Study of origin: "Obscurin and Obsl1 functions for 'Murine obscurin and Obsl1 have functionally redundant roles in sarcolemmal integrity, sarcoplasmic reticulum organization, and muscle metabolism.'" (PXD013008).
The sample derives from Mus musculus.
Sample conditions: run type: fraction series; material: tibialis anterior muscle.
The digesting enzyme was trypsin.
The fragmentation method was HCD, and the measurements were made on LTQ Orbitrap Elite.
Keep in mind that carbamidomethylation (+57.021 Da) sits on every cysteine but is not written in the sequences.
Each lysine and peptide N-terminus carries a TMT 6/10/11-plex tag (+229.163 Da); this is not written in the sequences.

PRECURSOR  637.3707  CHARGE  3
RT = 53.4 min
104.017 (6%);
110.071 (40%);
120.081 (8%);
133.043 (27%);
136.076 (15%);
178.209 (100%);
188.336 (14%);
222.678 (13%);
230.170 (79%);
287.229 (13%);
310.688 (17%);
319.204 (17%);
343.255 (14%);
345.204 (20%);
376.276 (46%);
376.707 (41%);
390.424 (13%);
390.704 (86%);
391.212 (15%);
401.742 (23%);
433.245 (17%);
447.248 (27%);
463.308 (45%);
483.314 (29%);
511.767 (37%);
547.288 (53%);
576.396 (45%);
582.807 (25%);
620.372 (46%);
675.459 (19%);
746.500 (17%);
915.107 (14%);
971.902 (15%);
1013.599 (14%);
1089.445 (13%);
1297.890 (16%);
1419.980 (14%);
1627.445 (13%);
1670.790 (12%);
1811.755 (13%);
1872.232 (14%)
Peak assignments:
- b5 2+, 390.704
- whole tag, 230.170
- b8 2+, 547.288
- b4, 620.372
- y1, 376.276
- y3, 576.396
- y2, 463.308
- imm H, 110.071
- b7 2+, 511.767
- b3, 483.314
- imm C(cam), 133.043
- b6 2+, 447.248
- b9 2+, 582.807
- y4, 675.459
- y5, 746.500
- b4 2+, 310.688
Assignment: PVGHCLEAAAVLSK (high, 99%)
PTMs: only the fixed ones
Chemical formula: C79[13C]8H146N20[15N]2O23S
Calculated mass: 1909.0861 Da
Matched intensity: 58%
Taxon: Mus musculus